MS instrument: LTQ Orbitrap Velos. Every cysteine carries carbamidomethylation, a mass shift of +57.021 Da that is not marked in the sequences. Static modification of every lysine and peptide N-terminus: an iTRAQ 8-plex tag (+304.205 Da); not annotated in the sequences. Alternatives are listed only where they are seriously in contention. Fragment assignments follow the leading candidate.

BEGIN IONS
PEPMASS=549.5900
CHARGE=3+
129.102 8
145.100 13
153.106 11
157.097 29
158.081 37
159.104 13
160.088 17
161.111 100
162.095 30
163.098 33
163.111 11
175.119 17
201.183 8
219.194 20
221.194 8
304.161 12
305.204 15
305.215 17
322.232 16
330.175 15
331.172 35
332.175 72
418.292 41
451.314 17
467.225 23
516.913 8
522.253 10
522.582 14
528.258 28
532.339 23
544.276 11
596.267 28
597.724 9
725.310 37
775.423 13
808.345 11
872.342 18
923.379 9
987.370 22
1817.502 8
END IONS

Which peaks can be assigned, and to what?
175.119: y1 +R, 304.161: y2 +E, 467.225: y3 +Y, 596.267: y4 +E, 725.310: y5 +E, 872.342: y6 +M(+15.99), 987.370: y7 +D, 418.292: b1 +I, 532.339: b2 +N, 775.423: b4 +QD, 808.345: y6-CH4SO, 923.379: y7-CH4SO, 528.258: prec-CH4SO³⁺, 305.215: tag ion

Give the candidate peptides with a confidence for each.
INQDM(+15.99)EEYER
Match probability: 0.99

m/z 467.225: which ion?
The peak at m/z 467.225 comes from y3, that is, the last 3 residues (YER), charge 1+.